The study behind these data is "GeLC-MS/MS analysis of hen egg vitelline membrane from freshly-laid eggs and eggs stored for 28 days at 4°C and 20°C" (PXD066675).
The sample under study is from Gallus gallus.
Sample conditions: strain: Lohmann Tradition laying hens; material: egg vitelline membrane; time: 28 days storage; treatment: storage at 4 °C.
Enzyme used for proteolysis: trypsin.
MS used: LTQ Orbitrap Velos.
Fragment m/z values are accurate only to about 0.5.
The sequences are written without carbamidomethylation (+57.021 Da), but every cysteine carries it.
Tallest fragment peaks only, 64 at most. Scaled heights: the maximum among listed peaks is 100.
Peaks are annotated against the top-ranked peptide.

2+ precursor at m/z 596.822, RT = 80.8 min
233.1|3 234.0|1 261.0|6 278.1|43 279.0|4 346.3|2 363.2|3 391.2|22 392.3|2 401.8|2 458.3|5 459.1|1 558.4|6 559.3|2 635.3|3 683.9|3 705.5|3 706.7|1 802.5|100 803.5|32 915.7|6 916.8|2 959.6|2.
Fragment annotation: b2-NH3+ at 261.0; b2+ at 278.1; a3+ at 363.2; b3+ at 391.2; b3+ isotope at 392.3; y8++ at 458.3; y5+ at 558.4; y5+ isotope at 559.3; b5+ at 635.3; y6+ at 705.5; y7+ at 802.5; y7+ isotope at 803.5; y8+ at 915.7; y8+ isotope at 916.8; b8+ at 959.6
Proposed peptide: YNIPFPQVSK (confidence 0.99)
Theoretical neutral mass: 1191.6288 Da
Matched intensity: 93%
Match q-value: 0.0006
Taxon: Gallus gallus
Precursor neutral mass: 1191.629 Da
Residues the ladder does not order: Y1-N2, P6-V8, S9-K10